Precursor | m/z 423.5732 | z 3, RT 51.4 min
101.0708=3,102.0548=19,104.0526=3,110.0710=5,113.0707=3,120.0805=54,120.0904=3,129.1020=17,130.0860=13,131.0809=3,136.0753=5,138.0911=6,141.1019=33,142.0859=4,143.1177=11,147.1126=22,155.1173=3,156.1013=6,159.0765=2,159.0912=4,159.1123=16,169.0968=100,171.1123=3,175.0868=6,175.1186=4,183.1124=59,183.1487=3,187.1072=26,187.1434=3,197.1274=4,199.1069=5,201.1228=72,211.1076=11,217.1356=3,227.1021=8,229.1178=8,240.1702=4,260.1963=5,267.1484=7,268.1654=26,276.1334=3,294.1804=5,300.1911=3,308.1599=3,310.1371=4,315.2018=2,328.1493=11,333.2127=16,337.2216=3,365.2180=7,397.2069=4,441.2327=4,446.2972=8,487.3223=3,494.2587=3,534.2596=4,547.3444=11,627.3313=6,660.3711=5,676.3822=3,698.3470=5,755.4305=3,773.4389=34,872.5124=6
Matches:
1. EVPAVPETLK(cm)K, probability 75%
2. something else, probability 25%
Annotation: {"a1+": 102.0548, "y1-H2O+": 129.1020, "y1-NH3+": 130.0860, "y1+": 147.1126, "a2+": 201.1228, "b2-H2O+": 211.1076, "b2+": 229.1178, "int VPA": 268.1654, "b3-H2O+": 308.1599, "int PET-H2O": 310.1371, "y2-H2O+": 315.2018, "int PET": 328.1493, "y2+": 333.2127, "int PAVP": 365.2180, "b4+": 397.2069, "int PETL": 441.2327, "y3+": 446.2972, "int PAVPE": 494.2587, "y4+": 547.3444, "int PETLK(cm)": 627.3313, "y5+": 676.3822, "y6-H2O+": 755.4305, "y6+": 773.4389, "y7+": 872.5124}

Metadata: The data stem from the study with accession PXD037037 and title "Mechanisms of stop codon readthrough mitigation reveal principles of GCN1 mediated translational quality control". The study covers Caenorhabditis elegans and Homo sapiens. enzyme=trypsin. Acquired on Q Exactive HF with HCD.